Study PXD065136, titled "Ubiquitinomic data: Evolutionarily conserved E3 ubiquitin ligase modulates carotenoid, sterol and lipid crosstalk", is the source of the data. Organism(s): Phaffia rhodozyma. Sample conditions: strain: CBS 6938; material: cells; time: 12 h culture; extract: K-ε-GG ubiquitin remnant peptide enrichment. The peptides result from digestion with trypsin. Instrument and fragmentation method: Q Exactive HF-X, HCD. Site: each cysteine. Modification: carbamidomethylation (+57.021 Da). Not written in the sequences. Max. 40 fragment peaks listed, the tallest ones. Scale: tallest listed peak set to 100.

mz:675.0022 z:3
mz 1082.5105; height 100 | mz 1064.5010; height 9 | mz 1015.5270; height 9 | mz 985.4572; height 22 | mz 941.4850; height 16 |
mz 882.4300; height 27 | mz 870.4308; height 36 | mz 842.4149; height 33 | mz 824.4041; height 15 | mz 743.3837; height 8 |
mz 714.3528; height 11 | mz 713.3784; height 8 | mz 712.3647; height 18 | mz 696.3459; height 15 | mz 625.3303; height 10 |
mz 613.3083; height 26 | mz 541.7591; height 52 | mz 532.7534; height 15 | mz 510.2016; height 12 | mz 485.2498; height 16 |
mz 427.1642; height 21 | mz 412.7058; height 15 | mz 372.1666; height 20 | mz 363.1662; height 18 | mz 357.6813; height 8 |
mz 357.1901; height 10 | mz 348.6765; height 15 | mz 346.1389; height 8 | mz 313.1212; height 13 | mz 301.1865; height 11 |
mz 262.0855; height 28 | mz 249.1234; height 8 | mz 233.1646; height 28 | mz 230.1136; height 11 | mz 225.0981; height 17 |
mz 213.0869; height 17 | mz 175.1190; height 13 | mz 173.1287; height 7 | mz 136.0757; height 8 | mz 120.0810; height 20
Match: SHFIQTQVPDGTSSTVYR
Reliability: firm, 99%
Mods: none
Theoretical neutral mass: 2021.9807 Da
Precursor mass error: +2.0 ppm
Intensity explained: 71%
Bond coverage: 12 of 17
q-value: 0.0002
Protein match: Probable threonine--tRNA ligase, cytoplasmic (A0A0F7SQQ8)
Observed mass: 2021.985 Da
Order not shown by the fragments: S1-H2, G11-T12, S14-Y17
Fragment ions: immonium F = 120.0810, immonium Y = 136.0757, y1 = 175.1190, internal PD = 213.0869, b2 = 225.0981, internal QT = 230.1136, b6-H2O++ = 348.6765, b6++ = 357.6813, b3 = 372.1666, b7-H2O++ = 412.7058, b4 = 485.2498, y10-H2O++ = 532.7534, y10++ = 541.7591, b5 = 613.3083, y5 = 625.3303, b6-H2O = 696.3459, y6 = 712.3647, b6 = 714.3528, b7-H2O = 824.4041, b7 = 842.4149, y8 = 870.4308, b8 = 941.4850, y9 = 985.4572, y10-H2O = 1064.5010, y10 = 1082.5105